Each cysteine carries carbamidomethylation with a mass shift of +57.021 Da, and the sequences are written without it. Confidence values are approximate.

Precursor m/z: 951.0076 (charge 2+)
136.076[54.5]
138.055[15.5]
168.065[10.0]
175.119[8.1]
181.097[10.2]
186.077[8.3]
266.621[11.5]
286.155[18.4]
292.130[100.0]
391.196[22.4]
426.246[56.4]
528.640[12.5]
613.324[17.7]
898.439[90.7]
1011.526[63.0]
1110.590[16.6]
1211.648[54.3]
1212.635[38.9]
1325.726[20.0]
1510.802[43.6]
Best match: YQVWLTVLGQTGEGPPR [99%]
Elemental formula: C87H133N23O25; Bonds covered: 8 of 16; Protein: Collagen alpha-1(VII) chain (Col7a1, Q63870); Protein positions: 931-947; Protein's organism: Mus musculus; Precursor neutral mass: 1900.001 Da
Peak identities: Imm-Y = 136.076, y1+ = 175.119, int VW = 286.155, b2+ = 292.130, b3+ = 391.196, y4+ = 426.246, y9+ = 898.439, y10+ = 1011.526, y11+ = 1110.590, y12+ = 1211.648, y14+ = 1510.802

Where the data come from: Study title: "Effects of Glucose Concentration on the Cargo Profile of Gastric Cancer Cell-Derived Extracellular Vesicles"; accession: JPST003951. The sample comes from Mus musculus. Sample conditions: strain: GAN-KP gastric cancer cells; material: extracellular vesicles from conditioned medium. The digestion used trypsin. Note that the instrument was Q Exactive.